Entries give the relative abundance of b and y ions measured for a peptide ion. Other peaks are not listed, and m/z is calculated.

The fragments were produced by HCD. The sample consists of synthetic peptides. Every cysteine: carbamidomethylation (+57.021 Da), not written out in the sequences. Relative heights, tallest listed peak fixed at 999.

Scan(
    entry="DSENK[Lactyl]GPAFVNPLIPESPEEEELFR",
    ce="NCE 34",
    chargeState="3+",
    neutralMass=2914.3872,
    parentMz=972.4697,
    Mz=[1361.622,1135.527,1048.495,646.268,1231.559,1018.448,822.399,681.315,175.119,871.379,1264.569,1117.516,1474.706,693.357,559.262,524.751,703.289,616.283,435.271,564.314,322.187,446.152,951.442,568.267,509.727,1441.696,218.139],
    abundance=[999,197,192,111,86,78,75,74,71,68,67,65,59,57,44,42,38,29,29,28,26,26,25,22,19,17,10],
    annotation=["y11","y9","y8","b5","b11","b9","y6","y11++","y1","b8","y10","b10","y12","y5","b10++","y8++","b6","b11++","y3","y4","y2","b4","y7","y9++","b9++","b13","y3++"]
)

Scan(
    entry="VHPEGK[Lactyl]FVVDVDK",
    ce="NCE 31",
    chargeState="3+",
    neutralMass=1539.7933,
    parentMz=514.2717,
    Mz=[575.304,147.113,476.235,720.367,262.140,361.208,237.135,674.372,867.436,721.370,821.440,360.687,604.314,520.251,434.222,640.338,411.224,966.504,119.071,652.840,334.187,483.756,1078.578,1207.620],
    abundance=[999,889,766,630,590,480,400,347,330,320,319,170,109,38,35,33,28,27,27,15,13,10,10,8],
    annotation=["y5","y1","y4","b6","y2","y3","b2","y6","b7","y12++","y7","b6++","y10++","b5","b7++","b11++","y7++","b8","b2++","y11++","b3","b8++","y9","y10"]
)

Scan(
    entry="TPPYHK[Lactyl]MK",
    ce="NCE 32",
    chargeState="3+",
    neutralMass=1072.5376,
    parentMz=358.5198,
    Mz=[438.226,486.752,615.328,147.113,478.269,778.392,875.444,199.108,389.699,278.153,308.168,239.638,298.645,398.703,459.224,296.160,596.283,796.399],
    abundance=[999,694,307,284,213,188,149,126,110,98,86,7,7,6,6,4,4,1],
    annotation=["y6++","y7++","y4","y1","y3","y5","y6","b2","y5++","y2","y4++","y3++","b5++","b6++","b4","b3","b5","b6"]
)

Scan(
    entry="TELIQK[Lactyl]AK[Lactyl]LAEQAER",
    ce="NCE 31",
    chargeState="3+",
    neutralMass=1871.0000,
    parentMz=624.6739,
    Mz=[703.337,816.421,231.098,632.300,344.182,503.257,175.119,1016.537,856.477,375.199,1087.574,785.440,585.324,457.266,393.224,304.162,1056.594,528.800,1287.690,644.349,508.772,708.378,544.291,408.714,821.462,1415.749,252.132,1169.678,428.742,749.412,764.920,316.654,784.930,352.172,849.451],
    abundance=[999,632,561,523,385,354,290,229,226,163,160,160,145,106,89,68,57,47,46,30,26,26,23,19,15,15,14,7,5,5,4,4,4,3,3],
    annotation=["y6","y7","b2","y5","b3","y4","y1","y8","b7","y3","y9","b6","b5","b4","b6++","y2","b8","b8++","y10","y10++","y8++","y11++","y9++","y7++","y13++","y11","y4++","b9","b7++","b12++","y12++","y5++","b13++","y6++","b14++"]
)

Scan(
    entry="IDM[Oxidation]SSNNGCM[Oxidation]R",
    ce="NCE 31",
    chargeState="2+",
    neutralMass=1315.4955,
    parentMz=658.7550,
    Mz=[229.118,175.119,376.154,539.206,664.261,463.186,550.218,835.325,322.154],
    abundance=[999,722,684,336,128,114,89,88,63],
    annotation=["b2","y1","b3","y4","b6","b4","b5","b8","y2"]
)

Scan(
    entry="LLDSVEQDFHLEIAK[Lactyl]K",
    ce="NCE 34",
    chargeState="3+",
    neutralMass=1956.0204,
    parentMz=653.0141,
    Mz=[347.229,865.933,418.266,227.175,715.370,773.477,147.113,910.536,1172.631,660.393,531.350,1429.732,808.420,1057.604,1300.690,342.202,650.848,764.904,455.771,529.306,922.475],
    abundance=[999,808,779,776,681,668,645,597,468,460,407,391,390,365,298,267,223,183,167,154,124],
    annotation=["y2","y14++","y3","b2","y11++","y6","y1","y7","y9","y5","y4","y11","y13++","y8","y10","b3","y10++","y12++","y7++","y8++","y15++"]
)